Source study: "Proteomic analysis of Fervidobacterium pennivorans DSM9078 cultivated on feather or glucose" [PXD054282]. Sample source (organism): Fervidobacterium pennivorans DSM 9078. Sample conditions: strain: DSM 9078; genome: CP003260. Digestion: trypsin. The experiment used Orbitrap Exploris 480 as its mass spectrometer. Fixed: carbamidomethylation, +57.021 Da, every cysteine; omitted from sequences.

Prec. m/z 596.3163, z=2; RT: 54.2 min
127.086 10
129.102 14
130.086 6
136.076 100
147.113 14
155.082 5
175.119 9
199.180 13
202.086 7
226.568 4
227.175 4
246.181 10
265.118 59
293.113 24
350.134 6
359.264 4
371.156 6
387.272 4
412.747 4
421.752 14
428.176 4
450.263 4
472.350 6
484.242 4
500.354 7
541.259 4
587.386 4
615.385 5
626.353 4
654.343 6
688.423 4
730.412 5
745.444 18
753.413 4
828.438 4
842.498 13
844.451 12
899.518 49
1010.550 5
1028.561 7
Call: YEGPGTDLIVK
Confidence: near certain
Other possibilities: -
Modifications: none; Molecular formula: C54H86N12O18; Monoisotopic mass: 1190.6183 Da; Precursor error: -0.2 ppm; Share of listed intensity explained: 83%; Bonds covered: 9 of 10; Taxon: Fervidobacterium pennivorans; Precursor neutral mass: 1190.618 Da
Annotation: imm(Y) (136.076), a2 (265.118), y9 (899.518), b2 (293.113), y7 (745.444), y1-H2O (129.102), y1 (147.113), y8²⁺ (421.752), int LI-CO (199.180), y8 (842.498), int GP-CO (127.086), y2 (246.181), y10 (1028.561), y4 (472.350), y1-NH3 (130.086), b3 (350.134), int PGTD (371.156), int GP (155.082), y10-H2O (1010.550), int LI (227.175), y3 (359.264), y9²⁺ (450.263), int PGTDL (484.242), y6 (688.423), y8-H2O²⁺ (412.747)